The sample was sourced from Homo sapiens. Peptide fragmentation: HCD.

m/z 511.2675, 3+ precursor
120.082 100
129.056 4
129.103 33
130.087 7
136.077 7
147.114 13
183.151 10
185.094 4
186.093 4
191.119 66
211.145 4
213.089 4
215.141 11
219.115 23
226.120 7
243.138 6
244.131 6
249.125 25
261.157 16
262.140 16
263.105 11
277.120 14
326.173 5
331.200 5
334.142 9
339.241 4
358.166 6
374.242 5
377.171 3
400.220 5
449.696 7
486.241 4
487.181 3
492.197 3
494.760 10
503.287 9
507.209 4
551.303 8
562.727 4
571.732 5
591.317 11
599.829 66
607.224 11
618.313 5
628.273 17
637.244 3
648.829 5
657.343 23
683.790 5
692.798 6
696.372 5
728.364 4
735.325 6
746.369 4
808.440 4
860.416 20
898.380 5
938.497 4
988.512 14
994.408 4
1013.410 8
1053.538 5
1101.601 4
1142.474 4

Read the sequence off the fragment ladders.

For precursor m/z 511.2675 and charge 3+: neutral mass 1530.781 Da.

Take water plus a proton (19.018) as the start and read the y series from the C-terminus:
y1 147.114: +128.096 = K
y2 261.157: +114.043 = N
y3 374.242: +113.085 = L/I
y4 503.287: +129.045 = E
y5 618.313: +115.026 = D
y6 746.369: +128.056 = Q
y7 860.416: +114.047 = N
y8 988.512: +128.096 = K
y9 1101.601: +113.089 = L/I
Interval from the last y ion to the full peptide (MH+): 430.19 = a gap, not read here

b series, N-terminal end first, starting from the mass of a proton (1.007):
b2 219.115: +218.108 = a gap that may be A + F (this step gives no order)
b3 334.142: +115.027 = D

Given the precursor mass, the b ion at 334.142 and the y ion at 1101.601 break bonds that are 97.05 apart: P

Combined: [gap 218.108]DPLKNQDELNK. These steps give only the mass of each gap. Leu and Ile weigh the same, so both are written L.

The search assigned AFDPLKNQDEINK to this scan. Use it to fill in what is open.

218.108: AF, 218.106 by calculation
Its calculated mass is 1530.768 Da, and the precursor gives 1530.781.

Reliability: almost certain
Labelled peaks:
- 120.08: immonium F
- 129.10: y(1)-H2O
- 130.09: y(1)-NH3
- 147.11: y(1)
- 183.15: internal PL-CO
- 185.09: internal DP-CO
- 191.12: a(2)
- 211.15: internal PL
- 213.09: internal DP
- 215.14: internal EI-CO
- 219.12: b(2)
- 243.14: internal EI
- 244.13: y(2)-NH3
- 261.16: y(2)
- 263.11: internal FD
- 326.17: internal DPL
- 334.14: b(3)
- 339.24: internal PLK
- 358.17: internal DEI
- 374.24: y(3)
- 400.22: y(10) 3+
- 486.24: y(8)-NH3 2+
- 487.18: internal NQDE
- 494.76: y(8) 2+
- 503.29: y(4)
- 551.30: y(9) 2+
- 591.32: y(10)-NH3 2+
- 599.83: y(10) 2+
- 618.31: y(5)
- 648.83: y(11)-NH3 2+
- 657.34: y(11) 2+
- 696.37: internal PLKNQD
- 728.36: y(6)-H2O
- 746.37: y(6)
- 860.42: y(7)
- 988.51: y(8)
- 1101.60: y(9)